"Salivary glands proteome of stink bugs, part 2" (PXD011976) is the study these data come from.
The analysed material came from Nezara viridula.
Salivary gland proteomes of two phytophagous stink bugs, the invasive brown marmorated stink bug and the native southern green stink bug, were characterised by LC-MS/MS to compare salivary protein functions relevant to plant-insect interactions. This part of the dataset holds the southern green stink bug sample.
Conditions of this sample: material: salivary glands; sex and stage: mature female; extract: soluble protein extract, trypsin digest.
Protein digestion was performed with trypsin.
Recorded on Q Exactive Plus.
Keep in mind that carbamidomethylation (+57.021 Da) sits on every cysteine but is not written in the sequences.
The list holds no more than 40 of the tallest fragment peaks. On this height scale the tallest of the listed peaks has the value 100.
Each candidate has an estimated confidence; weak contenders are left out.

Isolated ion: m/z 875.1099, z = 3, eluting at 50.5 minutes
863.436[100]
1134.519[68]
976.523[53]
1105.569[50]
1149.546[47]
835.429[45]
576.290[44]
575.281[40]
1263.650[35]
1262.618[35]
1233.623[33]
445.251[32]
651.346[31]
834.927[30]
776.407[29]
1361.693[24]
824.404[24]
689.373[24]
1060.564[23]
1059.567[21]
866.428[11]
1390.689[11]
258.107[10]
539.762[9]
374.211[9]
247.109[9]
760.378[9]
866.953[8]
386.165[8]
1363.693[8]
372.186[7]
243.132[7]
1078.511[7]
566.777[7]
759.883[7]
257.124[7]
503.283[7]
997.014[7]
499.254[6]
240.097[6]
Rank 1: LALSHEPDSQALQQELSSLMAAQR, probability 0.99
Formula: C110H183N33O39S
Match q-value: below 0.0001
Stretches of unproven order: L1-E6, P7-D8, S9-Q10, L16-S17, A22-R24
Fragment matches:
374.211	y3
445.251	y4
576.290	y5
689.373	y6
776.407	y7
976.523	y9
1105.569	y10
1233.623	y11
1361.693	y12
651.346	b6
863.436	b8
1078.511	b10
539.762	b10(2+)
1149.546	b11
575.281	b11(2+)
1262.618	b12
1390.689	b13
759.883	b14(2+)
824.404	b15(2+)
566.777	b11-NH3(2+)
835.429	a8
240.097	int(QE-H2O)
243.132	int(EL)
257.124	int(QQ)
258.107	int(QE)
386.165	int(QQE)